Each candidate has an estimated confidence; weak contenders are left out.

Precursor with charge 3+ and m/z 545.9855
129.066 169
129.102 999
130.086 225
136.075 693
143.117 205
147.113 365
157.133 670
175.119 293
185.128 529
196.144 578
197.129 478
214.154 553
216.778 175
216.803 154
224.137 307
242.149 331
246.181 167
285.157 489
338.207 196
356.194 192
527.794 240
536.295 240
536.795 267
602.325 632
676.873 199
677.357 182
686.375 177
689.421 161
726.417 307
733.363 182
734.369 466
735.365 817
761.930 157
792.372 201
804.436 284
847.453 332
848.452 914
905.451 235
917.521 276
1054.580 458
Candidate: LAVNAIHLDVTDKVK - 99%
Mods: none
Chemical formula: C73H126N20O22
Error: -0.5 ppm
Explained intensity: 39%
Backbone bonds with an ion: 9 of 14
Observed mass: 1634.935 Da
Residues whose order the peaks leave open: N4-I6, V10-K13
Labelled peaks:
| m/z | ion |
|---|---|
| 129.102 | y1-H2O+ |
| 130.086 | y1-NH3+ |
| 147.113 | y1+ |
| 157.133 | a2+ |
| 185.128 | b2+ |
| 246.181 | y2+ |
| 285.157 | internal-AVN |
| 356.194 | internal-AVNA |
| 527.794 | y9++ |
| 676.873 | y12++ |
| 689.421 | y6+ |
| 726.417 | y13++ |
| 761.930 | y14++ |
| 804.436 | y7+ |
| 917.521 | y8+ |
| 1054.580 | y9+ |

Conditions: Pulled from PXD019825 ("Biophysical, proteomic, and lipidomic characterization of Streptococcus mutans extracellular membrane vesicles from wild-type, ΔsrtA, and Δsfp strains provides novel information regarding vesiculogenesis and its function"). The specimen is from Streptococcus mutans serotype C. The sample: material: cytoplasmic membrane; medium: Terleckyj defined medium; genotype: srtA deletion. The digest was prepared with trypsin. Instrument of acquisition: Q Exactive HF.